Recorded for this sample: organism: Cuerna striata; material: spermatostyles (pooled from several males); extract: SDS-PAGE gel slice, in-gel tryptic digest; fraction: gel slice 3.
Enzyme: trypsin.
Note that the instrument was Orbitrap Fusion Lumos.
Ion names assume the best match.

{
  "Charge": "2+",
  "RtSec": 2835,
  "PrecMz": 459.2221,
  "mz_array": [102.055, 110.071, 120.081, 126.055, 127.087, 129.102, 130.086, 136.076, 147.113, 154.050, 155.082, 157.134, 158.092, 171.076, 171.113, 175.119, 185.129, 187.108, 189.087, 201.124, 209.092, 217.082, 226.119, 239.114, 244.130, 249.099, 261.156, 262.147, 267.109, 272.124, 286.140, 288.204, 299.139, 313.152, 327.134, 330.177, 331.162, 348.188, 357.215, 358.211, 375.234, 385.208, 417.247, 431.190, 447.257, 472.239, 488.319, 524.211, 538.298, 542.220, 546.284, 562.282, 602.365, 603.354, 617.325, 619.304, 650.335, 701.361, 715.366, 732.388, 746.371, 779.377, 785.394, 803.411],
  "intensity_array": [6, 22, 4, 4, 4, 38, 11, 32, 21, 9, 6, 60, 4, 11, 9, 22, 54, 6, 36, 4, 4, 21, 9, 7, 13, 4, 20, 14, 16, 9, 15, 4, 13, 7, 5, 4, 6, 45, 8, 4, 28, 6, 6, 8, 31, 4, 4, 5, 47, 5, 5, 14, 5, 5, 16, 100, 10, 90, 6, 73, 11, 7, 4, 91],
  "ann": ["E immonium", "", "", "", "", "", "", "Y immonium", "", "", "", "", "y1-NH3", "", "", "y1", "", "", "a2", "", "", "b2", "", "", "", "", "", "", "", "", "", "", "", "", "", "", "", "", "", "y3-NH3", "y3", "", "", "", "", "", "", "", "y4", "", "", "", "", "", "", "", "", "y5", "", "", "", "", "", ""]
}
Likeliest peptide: SEYYLSR
Reliability: 99%
PTMs: none; Chemical formula: C41H60N10O14; Precursor error: +0.7 ppm; Bonds covered: 4 of 6; Protein match: Uncharacterized protein (g.24524, A0A1B6FXI1)
Likely also present: IAIGDVSNK, 2+, precursor 458.76. Ions: y1 147.113, b2 185.129, y2 261.156, y3 348.188, y4 447.257, y5 562.282, y6 619.304, y7 732.388